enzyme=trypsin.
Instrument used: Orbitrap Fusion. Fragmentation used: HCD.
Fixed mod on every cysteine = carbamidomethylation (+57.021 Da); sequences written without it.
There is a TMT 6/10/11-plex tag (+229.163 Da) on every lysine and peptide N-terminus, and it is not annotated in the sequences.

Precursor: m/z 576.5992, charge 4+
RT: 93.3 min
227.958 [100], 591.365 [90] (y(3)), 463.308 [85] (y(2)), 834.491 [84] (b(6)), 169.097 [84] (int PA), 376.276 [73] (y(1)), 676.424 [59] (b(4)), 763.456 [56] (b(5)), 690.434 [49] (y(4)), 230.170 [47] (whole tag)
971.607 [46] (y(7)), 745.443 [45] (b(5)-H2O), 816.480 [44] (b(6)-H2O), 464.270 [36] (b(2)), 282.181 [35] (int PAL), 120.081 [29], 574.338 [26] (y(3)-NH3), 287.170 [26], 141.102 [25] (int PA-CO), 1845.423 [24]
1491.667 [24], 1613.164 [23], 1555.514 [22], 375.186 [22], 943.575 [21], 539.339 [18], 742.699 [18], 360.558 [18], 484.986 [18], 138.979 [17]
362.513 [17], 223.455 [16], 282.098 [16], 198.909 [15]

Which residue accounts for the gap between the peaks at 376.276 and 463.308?
Spacing 87.032 -> serine (S), residue mass 87.032.

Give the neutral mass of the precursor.
Taking the proton mass 1.00728 off the m/z and then multiplying by 4 gives 2302.368 Da.

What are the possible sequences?
1) YALVSAIAASGVPALVQSK [high, 99%]

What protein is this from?
Large ribosomal subunit protein uL4 (RpL4, P09180), residues 125 to 143 (shared; other genes: 1).